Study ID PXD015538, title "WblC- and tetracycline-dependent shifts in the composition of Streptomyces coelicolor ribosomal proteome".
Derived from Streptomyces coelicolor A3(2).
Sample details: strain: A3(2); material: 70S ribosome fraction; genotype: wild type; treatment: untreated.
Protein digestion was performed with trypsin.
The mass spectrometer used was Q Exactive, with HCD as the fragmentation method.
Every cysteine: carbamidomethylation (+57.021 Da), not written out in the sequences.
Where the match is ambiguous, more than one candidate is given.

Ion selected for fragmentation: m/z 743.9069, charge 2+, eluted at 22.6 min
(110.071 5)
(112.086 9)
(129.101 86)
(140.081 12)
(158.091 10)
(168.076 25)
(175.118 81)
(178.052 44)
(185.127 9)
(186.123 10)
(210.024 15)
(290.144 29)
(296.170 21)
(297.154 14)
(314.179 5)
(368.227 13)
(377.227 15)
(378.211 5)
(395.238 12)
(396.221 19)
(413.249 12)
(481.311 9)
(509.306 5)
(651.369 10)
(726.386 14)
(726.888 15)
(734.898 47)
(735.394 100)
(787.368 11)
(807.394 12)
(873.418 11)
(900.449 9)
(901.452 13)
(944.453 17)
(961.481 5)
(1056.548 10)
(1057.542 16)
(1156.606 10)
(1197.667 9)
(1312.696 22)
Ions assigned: y(1) +R = 175.118, y(2) +D = 290.144, y(8) = 961.481, y(11) 2+ +KVI = 651.369, b(3) +QGK = 314.179, b(4) +V = 413.249, b(11) = 1197.667, b(12) +D = 1312.696, y(7)-NH3 = 873.418, y(8)-NH3 = 944.453, y(9)-H2O = 1056.548, y(9)-NH3 = 1057.542, y(10)-NH3 = 1156.606, b(2)-H2O = 168.076, b(3)-H2O = 296.170, b(3)-NH3 = 297.154, b(4)-H2O = 395.238, b(4)-NH3 = 396.221, b(5)-NH3 = 509.306, a(2) = 158.091, precursor-H2O 2+ = 734.898, precursor-NH3 2+ = 735.394, int(IA) = 185.127, int(GK) = 186.123, immonium R-NH3 = 112.086
Top candidate: QGKVIAAFPREDR (0.99)
Formula: C65H107N21O19
Calculated mass: 1485.8052 Da
Matched intensity: 65%
Cleavages seen: 6 of 12
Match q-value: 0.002
Measured neutral mass: 1485.799 Da
Order taken from the database: Q1-G2, A6-E11